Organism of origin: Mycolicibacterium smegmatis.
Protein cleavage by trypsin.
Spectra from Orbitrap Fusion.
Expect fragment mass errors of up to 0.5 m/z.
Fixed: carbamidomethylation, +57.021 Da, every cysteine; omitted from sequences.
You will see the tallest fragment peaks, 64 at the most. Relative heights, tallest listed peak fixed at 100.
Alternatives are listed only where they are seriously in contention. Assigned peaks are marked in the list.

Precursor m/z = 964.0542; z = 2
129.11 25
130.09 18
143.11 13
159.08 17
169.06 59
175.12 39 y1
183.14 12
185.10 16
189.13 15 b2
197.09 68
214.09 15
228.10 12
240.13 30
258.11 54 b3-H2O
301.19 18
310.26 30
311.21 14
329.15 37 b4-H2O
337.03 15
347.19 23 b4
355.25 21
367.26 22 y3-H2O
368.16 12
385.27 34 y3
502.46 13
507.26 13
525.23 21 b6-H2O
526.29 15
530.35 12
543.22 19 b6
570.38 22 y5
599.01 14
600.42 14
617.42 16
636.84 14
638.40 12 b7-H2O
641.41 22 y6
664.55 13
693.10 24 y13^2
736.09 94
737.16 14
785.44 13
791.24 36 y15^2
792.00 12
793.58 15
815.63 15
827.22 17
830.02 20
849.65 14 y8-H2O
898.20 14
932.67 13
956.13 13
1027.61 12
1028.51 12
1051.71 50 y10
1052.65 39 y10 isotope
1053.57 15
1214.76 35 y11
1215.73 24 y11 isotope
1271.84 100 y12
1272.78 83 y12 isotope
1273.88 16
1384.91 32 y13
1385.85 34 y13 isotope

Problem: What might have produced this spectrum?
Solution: STSAPVIGYSPIIAGKPLR [secure]

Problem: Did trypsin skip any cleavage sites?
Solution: None.

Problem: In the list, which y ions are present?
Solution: y1, y3, y5, y6, y10, y11, y12, y13 and y15.

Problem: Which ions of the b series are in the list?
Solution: b2, b4 and b6.